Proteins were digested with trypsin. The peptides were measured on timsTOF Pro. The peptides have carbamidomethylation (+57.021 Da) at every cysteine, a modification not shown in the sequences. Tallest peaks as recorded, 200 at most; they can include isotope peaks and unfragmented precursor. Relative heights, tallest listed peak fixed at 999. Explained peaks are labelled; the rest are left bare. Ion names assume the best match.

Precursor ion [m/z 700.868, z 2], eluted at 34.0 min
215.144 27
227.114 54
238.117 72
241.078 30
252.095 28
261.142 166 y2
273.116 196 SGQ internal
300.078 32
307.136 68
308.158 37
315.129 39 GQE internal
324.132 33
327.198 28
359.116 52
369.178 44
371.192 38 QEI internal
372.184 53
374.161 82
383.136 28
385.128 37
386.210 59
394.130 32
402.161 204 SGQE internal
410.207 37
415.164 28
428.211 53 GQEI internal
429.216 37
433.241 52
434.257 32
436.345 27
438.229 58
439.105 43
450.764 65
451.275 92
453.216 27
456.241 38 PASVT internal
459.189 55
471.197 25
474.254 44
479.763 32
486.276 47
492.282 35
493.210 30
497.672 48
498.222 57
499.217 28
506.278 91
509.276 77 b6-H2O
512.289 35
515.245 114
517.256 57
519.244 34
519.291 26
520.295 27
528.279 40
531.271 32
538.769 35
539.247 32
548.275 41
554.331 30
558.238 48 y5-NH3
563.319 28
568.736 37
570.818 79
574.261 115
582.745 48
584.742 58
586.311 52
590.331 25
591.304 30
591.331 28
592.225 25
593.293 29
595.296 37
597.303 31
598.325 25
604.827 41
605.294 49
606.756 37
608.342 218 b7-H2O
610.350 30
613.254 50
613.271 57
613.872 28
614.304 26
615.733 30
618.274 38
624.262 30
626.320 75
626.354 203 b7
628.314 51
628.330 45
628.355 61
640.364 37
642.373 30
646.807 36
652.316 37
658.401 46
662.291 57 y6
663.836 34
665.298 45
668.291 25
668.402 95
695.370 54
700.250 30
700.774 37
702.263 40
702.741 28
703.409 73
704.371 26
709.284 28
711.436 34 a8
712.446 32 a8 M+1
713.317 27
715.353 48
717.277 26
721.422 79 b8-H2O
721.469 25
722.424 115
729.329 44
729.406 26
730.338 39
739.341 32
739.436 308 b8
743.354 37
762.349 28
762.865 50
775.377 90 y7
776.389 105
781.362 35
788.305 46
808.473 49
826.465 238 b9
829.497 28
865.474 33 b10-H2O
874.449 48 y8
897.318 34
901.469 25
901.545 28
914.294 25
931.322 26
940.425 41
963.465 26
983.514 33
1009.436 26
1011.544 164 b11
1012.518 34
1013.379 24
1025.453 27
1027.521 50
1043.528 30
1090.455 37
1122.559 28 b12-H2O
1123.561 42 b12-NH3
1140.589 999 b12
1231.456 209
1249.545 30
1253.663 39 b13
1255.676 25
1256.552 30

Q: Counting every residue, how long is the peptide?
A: The peptide has 14 residues.

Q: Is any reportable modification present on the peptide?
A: The answer is no.

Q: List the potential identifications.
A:
* APASVTVISGQEIE [very high, 98%]

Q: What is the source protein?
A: TonB-dependent outer membrane channel HutA (hutA, A0A0H3CA06), residues 53 to 66.

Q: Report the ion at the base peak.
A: Ion: b12. m/z: 1140.589. Corresponds to the first 12 residues (APASVTVISGQE), charge 1+.

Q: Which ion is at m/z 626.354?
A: The peak at m/z 626.354 is b7: the first 7 residues (APASVTV), charge 1+.